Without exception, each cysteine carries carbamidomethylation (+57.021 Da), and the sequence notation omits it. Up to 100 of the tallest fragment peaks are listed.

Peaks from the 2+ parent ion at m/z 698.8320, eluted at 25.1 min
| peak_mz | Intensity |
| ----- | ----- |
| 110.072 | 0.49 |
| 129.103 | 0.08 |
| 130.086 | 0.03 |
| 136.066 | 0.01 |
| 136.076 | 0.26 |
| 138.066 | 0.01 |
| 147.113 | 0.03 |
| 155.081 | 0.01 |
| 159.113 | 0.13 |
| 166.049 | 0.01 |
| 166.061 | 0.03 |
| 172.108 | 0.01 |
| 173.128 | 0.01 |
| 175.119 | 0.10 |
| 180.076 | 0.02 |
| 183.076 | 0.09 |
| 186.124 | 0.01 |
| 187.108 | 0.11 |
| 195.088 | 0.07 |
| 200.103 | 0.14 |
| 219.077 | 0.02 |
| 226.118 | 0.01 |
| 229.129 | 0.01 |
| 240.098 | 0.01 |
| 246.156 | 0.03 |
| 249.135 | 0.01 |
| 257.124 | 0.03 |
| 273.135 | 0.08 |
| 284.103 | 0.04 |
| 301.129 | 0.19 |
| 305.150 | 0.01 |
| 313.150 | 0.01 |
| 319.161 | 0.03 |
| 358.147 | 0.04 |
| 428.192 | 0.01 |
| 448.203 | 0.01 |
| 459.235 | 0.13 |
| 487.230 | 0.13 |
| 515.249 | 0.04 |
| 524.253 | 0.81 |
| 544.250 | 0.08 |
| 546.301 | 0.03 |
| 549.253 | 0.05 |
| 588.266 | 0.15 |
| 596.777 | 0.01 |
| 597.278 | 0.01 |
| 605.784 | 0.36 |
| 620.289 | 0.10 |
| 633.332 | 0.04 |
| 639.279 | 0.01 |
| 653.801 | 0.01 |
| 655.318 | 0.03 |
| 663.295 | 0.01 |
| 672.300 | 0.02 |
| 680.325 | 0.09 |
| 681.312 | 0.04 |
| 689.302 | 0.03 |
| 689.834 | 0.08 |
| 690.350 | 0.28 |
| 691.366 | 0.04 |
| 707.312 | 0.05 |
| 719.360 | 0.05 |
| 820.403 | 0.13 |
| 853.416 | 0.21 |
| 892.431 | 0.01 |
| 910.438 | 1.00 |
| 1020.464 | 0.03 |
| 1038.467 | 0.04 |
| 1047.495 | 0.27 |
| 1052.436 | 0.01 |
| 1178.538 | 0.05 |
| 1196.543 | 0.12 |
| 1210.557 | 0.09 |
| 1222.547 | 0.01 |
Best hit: SVYHGYGSNSVAR
ID confidence: 0.99
Modifications: none | Elemental formula: C60H89N19O20 | Theoretical neutral mass: 1395.6531 Da | Cleavages seen: 11 of 12 | Neutral mass: 1395.649 Da
Assignments: 110.072 (immonium H), 136.076 (immonium Y), 159.113 (a2), 175.119 (y1), 187.108 (b2), 195.088 (internal-HG), 229.129 (y2-NH3), 246.156 (y2), 273.135 (internal-YH-CO), 301.129 (internal-YH), 459.235 (a4), 487.230 (b4), 515.249 (y10-H2O^2), 524.253 (y10^2), 544.250 (b5), 546.301 (y5), 596.777 (y11-H2O^2), 597.278 (y11-H2O^2 isotope), 605.784 (y11^2), 633.332 (y6), 655.318 (y12^2), 689.302 (b6-H2O), 689.834 (precursor-H2O^2), 690.350 (y7), 707.312 (b6), 853.416 (y8), 892.431 (y9-H2O), 910.438 (y9), 1047.495 (y10), 1052.436 (b10), 1210.557 (y11), 1222.547 (b12)

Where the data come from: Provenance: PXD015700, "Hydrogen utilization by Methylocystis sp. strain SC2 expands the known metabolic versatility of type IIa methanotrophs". Sample: Methylocystis hydrogenophila. Sample conditions: strain: SC2; material: cells. Proteins were cut into peptides with trypsin. Which instrument? Q Exactive.